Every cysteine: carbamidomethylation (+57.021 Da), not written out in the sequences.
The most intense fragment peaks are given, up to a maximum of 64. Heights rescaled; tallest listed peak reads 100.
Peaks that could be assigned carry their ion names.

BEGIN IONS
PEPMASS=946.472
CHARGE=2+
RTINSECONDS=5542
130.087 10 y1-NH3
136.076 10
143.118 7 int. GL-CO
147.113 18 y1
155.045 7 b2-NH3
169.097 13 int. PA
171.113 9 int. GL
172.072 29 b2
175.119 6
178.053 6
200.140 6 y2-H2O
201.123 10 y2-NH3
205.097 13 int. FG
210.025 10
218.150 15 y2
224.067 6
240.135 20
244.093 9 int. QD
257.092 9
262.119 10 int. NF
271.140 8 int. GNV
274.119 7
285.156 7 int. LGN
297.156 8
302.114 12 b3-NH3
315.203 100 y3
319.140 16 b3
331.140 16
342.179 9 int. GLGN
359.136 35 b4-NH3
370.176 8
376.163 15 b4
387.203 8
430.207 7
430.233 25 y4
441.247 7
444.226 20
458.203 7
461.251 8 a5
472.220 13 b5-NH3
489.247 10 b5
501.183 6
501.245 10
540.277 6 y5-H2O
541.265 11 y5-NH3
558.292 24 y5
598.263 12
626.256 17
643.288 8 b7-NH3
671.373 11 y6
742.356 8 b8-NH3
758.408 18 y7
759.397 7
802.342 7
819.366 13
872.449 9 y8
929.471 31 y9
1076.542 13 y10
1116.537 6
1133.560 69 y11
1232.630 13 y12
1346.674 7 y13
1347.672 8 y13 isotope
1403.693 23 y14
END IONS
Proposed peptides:
* GNFGLGNVGFGNSIQDPAK: 99%
Modified residues: none; Theoretical neutral mass: 1890.9224 Da; Matched intensity: 74%; Bond coverage: 17 of 18; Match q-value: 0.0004; Residues the ladder does not order: G1-N2

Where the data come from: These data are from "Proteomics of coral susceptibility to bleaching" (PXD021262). The sample: organism: Montipora capitata; material: coral tissue and skeletal matrix. The proteins were cleaved with trypsin. The mass spectrometer used was Q Exactive, with HCD as the fragmentation method.